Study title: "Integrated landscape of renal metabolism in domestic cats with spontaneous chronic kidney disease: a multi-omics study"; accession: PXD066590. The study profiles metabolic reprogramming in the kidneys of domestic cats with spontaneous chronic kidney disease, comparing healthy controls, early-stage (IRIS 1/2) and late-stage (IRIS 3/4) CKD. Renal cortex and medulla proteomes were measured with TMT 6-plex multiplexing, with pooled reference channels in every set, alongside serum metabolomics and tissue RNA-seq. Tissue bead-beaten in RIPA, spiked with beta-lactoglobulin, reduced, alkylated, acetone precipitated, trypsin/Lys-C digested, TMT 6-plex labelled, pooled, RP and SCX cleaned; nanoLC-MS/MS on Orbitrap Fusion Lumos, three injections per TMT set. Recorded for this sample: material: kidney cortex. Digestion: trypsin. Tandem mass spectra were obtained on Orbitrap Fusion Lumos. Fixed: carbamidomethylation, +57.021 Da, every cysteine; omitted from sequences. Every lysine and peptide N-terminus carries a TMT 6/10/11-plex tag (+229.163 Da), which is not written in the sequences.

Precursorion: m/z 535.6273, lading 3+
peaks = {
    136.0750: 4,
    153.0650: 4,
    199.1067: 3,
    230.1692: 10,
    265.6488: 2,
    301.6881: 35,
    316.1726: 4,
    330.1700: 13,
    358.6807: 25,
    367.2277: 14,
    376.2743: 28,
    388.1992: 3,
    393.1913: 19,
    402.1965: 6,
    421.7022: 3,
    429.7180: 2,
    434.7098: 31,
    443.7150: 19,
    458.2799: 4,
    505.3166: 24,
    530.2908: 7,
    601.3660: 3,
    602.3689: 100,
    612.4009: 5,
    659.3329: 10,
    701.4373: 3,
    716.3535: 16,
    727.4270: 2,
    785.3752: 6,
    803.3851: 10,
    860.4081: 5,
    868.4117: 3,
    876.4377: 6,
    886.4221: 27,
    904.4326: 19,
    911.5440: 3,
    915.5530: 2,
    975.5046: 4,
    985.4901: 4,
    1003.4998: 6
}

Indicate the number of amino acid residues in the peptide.
Length: 10 residues.

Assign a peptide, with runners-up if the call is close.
{"HYEGSTVPEK": "confident"}

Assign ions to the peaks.
Imm-Y at 136.0750, cleaved tag at 230.1692, b2++ at 265.6488, y3++ at 301.6881, b3++ at 330.1700, b4++ at 358.6807, b1 at 367.2277, y1 at 376.2743, b5-H2O++ at 393.1913, b5++ at 402.1965, b6-H2O++ at 443.7150, y2 at 505.3166, b2 at 530.2908, y3 at 602.3689, b3 at 659.3329, y4 at 701.4373, b4 at 716.3535, b5-H2O at 785.3752, b5 at 803.3851, a6 at 876.4377, b6-H2O at 886.4221, b6 at 904.4326, a7 at 975.5046, b7-H2O at 985.4901, b7 at 1003.4998

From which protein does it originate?
Haptoglobin (E3UTY9), residues 253 to 262; the same sequence is also encoded elsewhere (other genes: 4).